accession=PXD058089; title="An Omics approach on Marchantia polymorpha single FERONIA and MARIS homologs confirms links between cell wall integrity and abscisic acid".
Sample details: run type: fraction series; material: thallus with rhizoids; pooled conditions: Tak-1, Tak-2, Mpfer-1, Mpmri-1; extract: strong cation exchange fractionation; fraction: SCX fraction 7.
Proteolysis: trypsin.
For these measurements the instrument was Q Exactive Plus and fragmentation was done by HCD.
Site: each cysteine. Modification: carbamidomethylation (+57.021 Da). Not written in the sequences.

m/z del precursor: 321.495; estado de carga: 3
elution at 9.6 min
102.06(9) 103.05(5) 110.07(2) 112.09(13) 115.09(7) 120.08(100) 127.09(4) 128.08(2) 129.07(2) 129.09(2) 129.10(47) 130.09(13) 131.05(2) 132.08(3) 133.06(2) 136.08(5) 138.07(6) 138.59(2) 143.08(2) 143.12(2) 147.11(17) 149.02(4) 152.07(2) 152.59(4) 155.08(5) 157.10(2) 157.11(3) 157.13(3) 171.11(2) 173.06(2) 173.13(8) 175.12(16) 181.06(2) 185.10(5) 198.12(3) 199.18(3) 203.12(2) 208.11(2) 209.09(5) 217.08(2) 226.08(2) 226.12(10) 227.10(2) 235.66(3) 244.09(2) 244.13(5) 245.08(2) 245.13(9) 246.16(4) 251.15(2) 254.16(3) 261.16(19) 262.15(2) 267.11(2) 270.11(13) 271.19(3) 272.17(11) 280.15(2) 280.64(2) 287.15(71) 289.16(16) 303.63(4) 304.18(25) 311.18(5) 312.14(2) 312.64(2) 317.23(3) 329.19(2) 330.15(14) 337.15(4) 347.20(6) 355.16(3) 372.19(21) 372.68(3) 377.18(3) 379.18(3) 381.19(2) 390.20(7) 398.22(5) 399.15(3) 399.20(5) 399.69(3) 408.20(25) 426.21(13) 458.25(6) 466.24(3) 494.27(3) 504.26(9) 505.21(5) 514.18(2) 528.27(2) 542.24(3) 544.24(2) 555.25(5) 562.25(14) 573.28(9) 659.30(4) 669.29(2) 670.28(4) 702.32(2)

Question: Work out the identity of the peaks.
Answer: [(102.06, "imm. E"), (112.09, "imm. R-NH3"), (120.08, "imm. F"), (127.09, "internal PG-CO"), (129.10, "y1-H2O"), (130.09, "y1-NH3"), (147.11, "y1"), (152.59, "b2++"), (155.08, "internal PG"), (173.06, "internal GD"), (217.08, "internal DE-CO"), (226.08, "internal EN-H2O"), (244.09, "internal EN"), (244.13, "y2-NH3"), (245.08, "internal DE"), (254.16, "internal RP"), (261.16, "y2"), (270.11, "internal PGD"), (287.15, "b2-NH3"), (304.18, "b2"), (311.18, "internal RPG"), (330.15, "y6++"), (372.19, "y3-H2O"), (390.20, "y3"), (399.15, "internal PGDE"), (399.20, "y7-H2O++"), (399.69, "y7-NH3++"), (408.20, "y7++"), (426.21, "internal RPGD"), (458.25, "b4"), (544.24, "y5-H2O"), (562.25, "y5"), (573.28, "b5"), (659.30, "y6"), (702.32, "b6")]

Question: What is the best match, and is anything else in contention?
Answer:
* FRPGDENK	99%

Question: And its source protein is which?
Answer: Tyrosinase copper-binding domain-containing protein (Mp_5g19980, A0AAF6BK96), residues 584 to 591 (shared; other genes: 1).